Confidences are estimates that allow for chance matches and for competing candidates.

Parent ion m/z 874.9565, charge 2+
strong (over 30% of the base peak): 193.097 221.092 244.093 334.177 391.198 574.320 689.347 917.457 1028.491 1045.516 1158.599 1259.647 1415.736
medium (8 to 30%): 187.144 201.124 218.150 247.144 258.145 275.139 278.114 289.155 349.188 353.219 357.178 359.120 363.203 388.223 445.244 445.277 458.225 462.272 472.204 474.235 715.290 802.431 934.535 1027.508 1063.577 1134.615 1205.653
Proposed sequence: GYLGVTIQDIDENIAK (0.99)
Modifications: none | Bonds covered: 12 of 15 | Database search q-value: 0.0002 | Source protein: Serine protease (CT1447, Q8KCH4) | Protein positions: 303-318 | Species: Chlorobaculum tepidum | Residues whose order the peaks leave open: G1-Y2, N13-I14, A15-K16
Labelled peaks: [(193.097, "a2"), (201.124, "y2-17"), (218.150, "y2"), (221.092, "b2"), (244.093, "QD internal"), (258.145, "GVT internal"), (334.177, "b3"), (357.178, "IQD internal"), (359.120, "DEN internal"), (363.203, "a4"), (391.198, "b4"), (445.277, "y4"), (458.225, "TIQD internal"), (472.204, "QDID internal"), (574.320, "y5"), (689.347, "y6"), (802.431, "y7"), (917.457, "y8"), (1027.508, "y9-18"), (1028.491, "y9-17"), (1045.516, "y9"), (1158.599, "y10"), (1259.647, "y11"), (1415.736, "y13")]

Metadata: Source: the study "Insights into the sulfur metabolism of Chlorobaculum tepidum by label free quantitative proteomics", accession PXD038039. The material is from Chlorobaculum tepidum TLS. Proteolytic enzyme: trypsin. The peptide ions were fragmented by HCD.